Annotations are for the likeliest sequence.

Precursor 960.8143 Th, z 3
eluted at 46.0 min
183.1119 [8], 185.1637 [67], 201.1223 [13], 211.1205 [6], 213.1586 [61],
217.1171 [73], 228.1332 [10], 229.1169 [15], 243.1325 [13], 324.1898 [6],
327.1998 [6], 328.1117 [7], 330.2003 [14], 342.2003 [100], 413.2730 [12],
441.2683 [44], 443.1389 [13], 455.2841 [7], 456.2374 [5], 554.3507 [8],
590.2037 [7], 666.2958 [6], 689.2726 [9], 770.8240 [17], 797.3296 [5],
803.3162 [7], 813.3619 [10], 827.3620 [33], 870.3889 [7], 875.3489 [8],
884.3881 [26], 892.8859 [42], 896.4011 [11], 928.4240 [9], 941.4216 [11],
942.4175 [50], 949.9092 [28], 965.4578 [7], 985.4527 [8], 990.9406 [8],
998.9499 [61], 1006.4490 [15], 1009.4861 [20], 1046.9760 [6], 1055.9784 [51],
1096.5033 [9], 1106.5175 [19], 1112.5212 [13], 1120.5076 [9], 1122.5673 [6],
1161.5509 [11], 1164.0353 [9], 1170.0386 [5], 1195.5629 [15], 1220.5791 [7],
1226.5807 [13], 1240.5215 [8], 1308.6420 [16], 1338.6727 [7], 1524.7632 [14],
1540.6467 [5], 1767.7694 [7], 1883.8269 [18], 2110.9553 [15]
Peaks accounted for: 185.1637: a2, 213.1586: b2, 217.1171: y2, 324.1898: b3-H2O, 327.1998: int. VIN, 328.1117: int. PDD, 330.2003: y3, 342.2003: b3, 413.2730: a4, 441.2683: b4, 443.1389: int. PDDD, 455.2841: int. IEVI, 554.3507: b5, 590.2037: int. PDDDF, 689.2726: int. PDDDFV, 1164.0353: y19^2, 1220.5791: y20^2, 1226.5807: b20^2, 1338.6727: y11, 1524.7632: y12
Top hit: VIEVINPDDDFVWIHDYHLMVLPT
Match probability: 90%
Competing matches: nothing close
Mods: none
Formula: C135H198N30O38S
Monoisotopic mass: 2879.4204 Da
Mass error: +0.2 ppm
Cleavages seen: 9 of 23
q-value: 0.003
Protein match: Probable alpha,alpha-trehalose-phosphate synthase [UDP-forming] 7 (TPS7, Q9LMI0)
Taxon: Arabidopsis thaliana
Measured neutral mass: 2879.421 Da

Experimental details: Taxonomy: Arabidopsis thaliana. GSrhino tag affinity purification on IgG magnetic beads from total protein extracts (some with DSP cross-linking or digitonin, or TAP), on-bead or in-solution Trypsin/Lys-C digestion, label-free LC-MS/MS on LTQ Orbitrap Velos or Q Exactive. Protein digestion was performed with trypsin.